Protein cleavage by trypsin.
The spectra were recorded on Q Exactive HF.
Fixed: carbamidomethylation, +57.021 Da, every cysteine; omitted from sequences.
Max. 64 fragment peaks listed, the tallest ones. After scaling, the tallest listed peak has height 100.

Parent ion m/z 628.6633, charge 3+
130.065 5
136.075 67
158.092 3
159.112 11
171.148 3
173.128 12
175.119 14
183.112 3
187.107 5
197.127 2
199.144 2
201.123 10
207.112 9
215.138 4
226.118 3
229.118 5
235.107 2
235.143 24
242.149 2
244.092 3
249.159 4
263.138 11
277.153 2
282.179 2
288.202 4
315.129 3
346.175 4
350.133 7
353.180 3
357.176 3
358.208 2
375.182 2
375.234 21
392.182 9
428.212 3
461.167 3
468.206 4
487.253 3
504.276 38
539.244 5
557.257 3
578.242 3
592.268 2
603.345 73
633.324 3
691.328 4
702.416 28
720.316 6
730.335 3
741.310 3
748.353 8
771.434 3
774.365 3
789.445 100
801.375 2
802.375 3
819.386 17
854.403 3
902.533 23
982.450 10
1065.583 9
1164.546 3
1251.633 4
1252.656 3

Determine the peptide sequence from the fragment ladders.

The 3+ precursor ion, m/z 628.6633, has neutral mass 1882.968 Da.

We read the y series from the C-terminus, starting from water plus a proton (19.018):
y1 175.119: +156.101 = R
y2 288.202: +113.083 = L/I
y3 375.234: +87.032 = S
y4 504.276: +129.042 = E
y5 603.345: +99.069 = V
y6 702.416: +99.071 = V
y7 789.445: +87.029 = S
y8 902.533: +113.088 = L/I
y9 1065.583: +163.050 = Y
MH+ minus the last y ion: 818.39 = residues left unassigned

Reading the b ions from the N-terminus, with a proton (1.007) as the start:
b2 263.138: +262.131 = a gap, perhaps V + Y
b3 392.182: +129.044 = E
b5 633.324: +241.142 = a gap, perhaps L/I + Q
b6 748.353: +115.029 = D
b7 819.386: +71.033 = A
b8 982.450: +163.064 = Y

That gives <262.131>E<241.142>DAYLSVVESLR; these steps do not settle the rest. Any L could be I.

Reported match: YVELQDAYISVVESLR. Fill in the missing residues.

Gap 262.131 -> YV (262.132)
Gap 241.142 -> LQ (241.143)
Calculated mass 1882.968 Da; observed 1882.968 Da.

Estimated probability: 99%
Fragment annotation: Y immonium at 136.075, y1-NH3+ at 158.092, internal-SV-CO at 159.112, internal-VV-CO at 171.148, internal-IS-CO at 173.128, y1+ at 175.119, internal-IS-H2O at 183.112, internal-SV at 187.107, internal-VV at 199.144, internal-IS at 201.123, internal-AY-CO at 207.112, internal-VE at 229.118, internal-AY at 235.107, a2+ at 235.143, internal-LQ at 242.149, internal-QD at 244.092, internal-YI-CO at 249.159, b2+ at 263.138, internal-YI at 277.153, y2+ at 288.202, internal-QDA at 315.129, internal-DAY at 350.133, internal-LQD at 357.176, y3-NH3+ at 358.208, y3+ at 375.234, b3+ at 392.182, internal-LQDA at 428.212, b4-H2O+ at 487.253, y4+ at 504.276, y5+ at 603.345, b5+ at 633.324, y6+ at 702.416, b6-H2O+ at 730.335, b6+ at 748.353, y7-H2O+ at 771.434, y7+ at 789.445, b7-H2O+ at 801.375, b7+ at 819.386, y8+ at 902.533, b8+ at 982.450, y9+ at 1065.583, b10-H2O+ at 1164.546